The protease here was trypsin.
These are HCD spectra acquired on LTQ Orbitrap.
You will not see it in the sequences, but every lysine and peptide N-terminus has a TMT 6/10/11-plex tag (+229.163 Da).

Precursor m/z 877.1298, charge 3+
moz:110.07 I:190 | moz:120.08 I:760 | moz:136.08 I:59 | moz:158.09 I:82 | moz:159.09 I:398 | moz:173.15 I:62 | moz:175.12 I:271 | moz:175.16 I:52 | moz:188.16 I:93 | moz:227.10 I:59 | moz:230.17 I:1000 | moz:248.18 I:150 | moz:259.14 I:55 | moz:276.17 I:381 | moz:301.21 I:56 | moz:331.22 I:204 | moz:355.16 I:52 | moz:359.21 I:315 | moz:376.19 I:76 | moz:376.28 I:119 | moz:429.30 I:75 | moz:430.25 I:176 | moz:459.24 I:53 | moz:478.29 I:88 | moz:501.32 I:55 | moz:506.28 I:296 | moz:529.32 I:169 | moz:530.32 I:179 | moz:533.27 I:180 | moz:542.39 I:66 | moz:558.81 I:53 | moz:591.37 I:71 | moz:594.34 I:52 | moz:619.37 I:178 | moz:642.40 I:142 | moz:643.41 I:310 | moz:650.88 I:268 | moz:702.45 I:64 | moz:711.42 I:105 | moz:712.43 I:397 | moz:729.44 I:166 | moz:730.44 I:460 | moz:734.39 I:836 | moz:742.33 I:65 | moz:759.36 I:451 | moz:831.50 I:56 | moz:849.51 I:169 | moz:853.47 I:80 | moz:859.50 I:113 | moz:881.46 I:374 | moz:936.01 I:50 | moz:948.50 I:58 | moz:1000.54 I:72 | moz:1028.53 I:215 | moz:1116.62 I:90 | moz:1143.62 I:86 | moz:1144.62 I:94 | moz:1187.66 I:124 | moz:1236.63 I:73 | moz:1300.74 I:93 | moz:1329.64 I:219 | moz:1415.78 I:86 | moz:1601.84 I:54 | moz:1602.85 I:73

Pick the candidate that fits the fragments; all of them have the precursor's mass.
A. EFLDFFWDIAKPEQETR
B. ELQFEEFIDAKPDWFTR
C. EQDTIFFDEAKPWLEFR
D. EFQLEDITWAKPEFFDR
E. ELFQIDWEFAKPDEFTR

(A)
b and y ions with a match: 21 for A, 3 for B, 2 for C, 3 for D and 4 for E.

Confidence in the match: confident
What each peak is: imm(F) (120.08), y1-NH3 (158.09), imm(W) (159.09), y1 (175.12), int PE (227.10), intact tag (230.17), y2-NH3 (259.14), y2 (276.17), a1 (331.22), int PEQ (355.16), b1 (359.21), int FLD (376.19), int AK (429.30), a2 (478.29), b2 (506.28), y4 (533.27), int IAK (542.39), y7++ (558.81), a3 (591.37), y8++ (594.34), b3 (619.37), y9++ (650.88), b4 (734.39), y6-NH3 (742.33), y6 (759.36), a5 (853.47), b5 (881.46), b11++ (936.01), y13++ (948.50), a6 (1000.54), b6 (1028.53), y7 (1116.62), y8 (1187.66), y9 (1300.74), b8 (1329.64), y10 (1415.78), y11 (1601.84), y11 M+1 (1602.85)